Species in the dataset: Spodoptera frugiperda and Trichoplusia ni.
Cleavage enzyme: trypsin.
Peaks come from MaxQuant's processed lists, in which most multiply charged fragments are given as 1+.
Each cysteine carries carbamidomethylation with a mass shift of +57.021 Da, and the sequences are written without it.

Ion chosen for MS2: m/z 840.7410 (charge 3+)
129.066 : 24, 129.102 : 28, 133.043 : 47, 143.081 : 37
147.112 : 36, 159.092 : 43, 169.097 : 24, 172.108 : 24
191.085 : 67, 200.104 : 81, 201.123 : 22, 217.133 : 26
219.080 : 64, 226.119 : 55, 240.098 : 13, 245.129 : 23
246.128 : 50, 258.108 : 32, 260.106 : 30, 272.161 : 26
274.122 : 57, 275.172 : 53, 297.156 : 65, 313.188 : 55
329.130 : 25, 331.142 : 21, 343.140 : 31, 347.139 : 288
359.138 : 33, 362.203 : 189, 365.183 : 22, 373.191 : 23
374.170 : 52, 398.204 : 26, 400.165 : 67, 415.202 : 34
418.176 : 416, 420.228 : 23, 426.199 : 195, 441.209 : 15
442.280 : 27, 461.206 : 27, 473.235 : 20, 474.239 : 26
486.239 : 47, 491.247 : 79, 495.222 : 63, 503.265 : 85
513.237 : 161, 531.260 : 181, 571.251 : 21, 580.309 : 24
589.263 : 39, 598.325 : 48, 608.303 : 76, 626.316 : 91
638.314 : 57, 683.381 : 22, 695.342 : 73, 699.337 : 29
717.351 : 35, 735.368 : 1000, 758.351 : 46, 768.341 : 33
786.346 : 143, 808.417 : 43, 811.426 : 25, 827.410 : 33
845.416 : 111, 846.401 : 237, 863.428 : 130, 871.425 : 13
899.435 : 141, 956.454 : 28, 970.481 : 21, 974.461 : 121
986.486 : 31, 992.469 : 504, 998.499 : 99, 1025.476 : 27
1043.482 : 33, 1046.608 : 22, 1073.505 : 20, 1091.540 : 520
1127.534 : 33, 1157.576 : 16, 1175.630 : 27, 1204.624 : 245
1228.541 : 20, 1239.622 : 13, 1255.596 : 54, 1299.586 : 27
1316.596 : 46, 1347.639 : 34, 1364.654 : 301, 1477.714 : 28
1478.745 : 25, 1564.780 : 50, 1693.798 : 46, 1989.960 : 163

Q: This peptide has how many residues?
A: A total of 24 residues.

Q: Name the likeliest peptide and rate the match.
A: SMQALPAGAESLCIVEQPFESGAK 99%

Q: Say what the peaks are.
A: 129.066 [int(AG)] | 129.102 [y1-H2O] | 133.043 [immonium C(cam)] | 147.112 [y1] | 169.097 [int(PA)] | 172.108 [int(QA-CO)] | 191.085 [a2] | 200.104 [int(QA)] | 201.123 [y2-NH3] | 217.133 [int(PF-CO)] | 219.080 [b2] | 226.119 [int(QP)] | 240.098 [int(EQ-H2O)] | 245.129 [int(PF)] | 246.128 [y5^2] | 258.108 [int(EQ)] | 260.106 [int(MQ)] | 274.122 [int(LC)] | 275.172 [y3] | 297.156 [int(PAGA)] | 313.188 [int(QAL)] | 329.130 [b3-H2O] | 331.142 [int(MQA)] | 347.139 [b3] | 362.203 [y4] | 373.191 [int(CIV)] | 374.170 [int(PFE)] | 400.165 [b4-H2O] | 418.176 [b4] | 426.199 [int(PAGAE)] | 461.206 [int(PFES)] | 473.235 [y5-H2O] | 474.239 [int(SLCI)] | 491.247 [y5] | 503.265 [a5] | 531.260 [b5] | 589.263 [int(PFESGA)] | 638.314 [y6] | 717.351 [y7-H2O] | 735.368 [y7] | 827.410 [b9] | 845.416 [y8-H2O] | 846.401 [y8-NH3] | 863.428 [y8] | 956.454 [b10] | 974.461 [y9-H2O] | 986.486 [y19-H2O^2] | 992.469 [y9] | 1025.476 [b11-H2O] | 1043.482 [b11] | 1091.540 [y10] | 1204.624 [y11] | 1316.596 [b13] | 1347.639 [y12-NH3] | 1364.654 [y12] | 1564.780 [y14] | 1693.798 [y15] | 1989.960 [y19]

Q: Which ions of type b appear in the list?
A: b2, b3, b4, b5, b9, b10, b11 and b13.

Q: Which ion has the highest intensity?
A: The annotation at m/z 735.368 is y7, which stands for the last 7 residues (PFESGAK), charge 1+.

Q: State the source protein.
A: Splicing factor 3B subunit 3 (LOC118272436, A0A2H1W0W3, Spodoptera frugiperda), residues 629 to 652 (shared; other genes: 1).

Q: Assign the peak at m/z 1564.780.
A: The peak at m/z 1564.780 is the ion y14, which here means the last 14 residues (SLCIVEQPFESGAK), charge 1+.